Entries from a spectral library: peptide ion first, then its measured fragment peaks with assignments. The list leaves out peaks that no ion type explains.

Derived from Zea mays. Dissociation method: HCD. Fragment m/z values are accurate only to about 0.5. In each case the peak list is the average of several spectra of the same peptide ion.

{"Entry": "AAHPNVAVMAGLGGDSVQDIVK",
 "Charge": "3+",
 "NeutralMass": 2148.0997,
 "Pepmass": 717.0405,
 "ions": [[143.10, 21, "b_2"], [147.16, 19, "y_1"], [246.23, 17, "y_2"], [280.18, 17, "b_3"], [331.33, 11, "b_7 2+"], [359.29, 13, "y_3 or b_4-H2O"], [380.83, 18, "b_8 2+"], [446.51, 18, "b_9 2+"], [474.37, 19, "y_4"], [510.54, 13, "b_11 2+"], [562.40, 10, "a_6"], [585.42, 13, "y_5-NH3 or y_12-H2O 2+"], [590.43, 19, "b_6"], [602.45, 28, "y_5"], [661.43, 36, "b_7"], [701.50, 13, "y_6"], [732.52, 11, "a_8"], [760.49, 76, "b_8"], [788.54, 26, "y_7"], [863.52, 9, "a_9"], [891.54, 30, "b_9"], [903.58, 17, "y_8"], [960.61, 37, "y_9"], [1017.62, 93, "y_10"], [1019.63, 100, "b_11"], [1187.70, 13, "y_12"]]}
Reliability: 99%

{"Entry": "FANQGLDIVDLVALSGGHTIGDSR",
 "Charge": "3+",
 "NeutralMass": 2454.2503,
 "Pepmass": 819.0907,
 "ions": [[175.15, 27, "y_1"], [191.19, 35, "a_2"], [201.19, 38, "b_2-H2O"], [219.20, 28, "b_2"], [262.21, 96, "y_2"], [333.23, 23, "b_3"], [434.31, 20, "y_4"], [547.37, 18, "y_5"], [585.96, 26, "y_12 2+"], [648.45, 20, "y_6"], [726.52, 17, "b_14-H2O 2+"], [749.68, 20, "y_15 2+"], [785.54, 16, "y_7"], [842.54, 30, "y_8"], [855.65, 16, "y_17 2+"], [899.58, 51, "y_9"], [900.58, 25, "y_9 isotope"], [969.74, 22, "y_19 2+"], [986.57, 99, "y_10"], [987.61, 37, "y_10 isotope"], [1099.63, 55, "y_11"], [1100.63, 26, "y_11 isotope"], [1170.68, 100, "y_12"], [1171.67, 53, "y_12 isotope"], [1269.66, 35, "y_13"], [1270.75, 22, "y_13 isotope"], [1497.86, 21, "y_15"], [1498.81, 16, "y_15 isotope"]]}
Reliability: 99%